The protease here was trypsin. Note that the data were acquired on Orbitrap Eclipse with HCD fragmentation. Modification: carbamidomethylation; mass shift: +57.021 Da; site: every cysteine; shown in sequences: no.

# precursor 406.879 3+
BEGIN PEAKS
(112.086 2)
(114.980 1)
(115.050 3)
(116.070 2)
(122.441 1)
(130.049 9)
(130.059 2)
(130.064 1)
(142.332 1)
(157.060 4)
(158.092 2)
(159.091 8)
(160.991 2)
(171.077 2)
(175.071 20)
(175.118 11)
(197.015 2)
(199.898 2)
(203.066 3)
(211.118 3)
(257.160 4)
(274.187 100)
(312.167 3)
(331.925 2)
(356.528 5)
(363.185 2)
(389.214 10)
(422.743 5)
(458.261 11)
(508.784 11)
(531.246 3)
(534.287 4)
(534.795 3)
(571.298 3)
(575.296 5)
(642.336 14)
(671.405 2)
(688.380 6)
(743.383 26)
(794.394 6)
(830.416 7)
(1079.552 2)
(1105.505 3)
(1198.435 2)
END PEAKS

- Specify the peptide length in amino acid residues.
  10 residues in total.

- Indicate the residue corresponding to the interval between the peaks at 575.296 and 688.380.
  Taking the difference yields 113.084, in agreement with leucine or isoleucine (L/I), residue mass 113.084.

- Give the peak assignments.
  112.086: immonium R-17, 158.092: y_1-17, 159.091: immonium W, 175.071: a_2, 175.118: y_1, 203.066: b_2, 257.160: y_2-17, 274.187: y_2, 389.214: y_3, 422.743: y_6^2, 458.261: y_7^2, 508.784: y_8^2, 531.246: b_5, 571.298: internal-RIWD, 575.296: y_4, 688.380: y_5, 830.416: b_7

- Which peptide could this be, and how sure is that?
  DSTARIWDVR
Match confidence: firm, 99%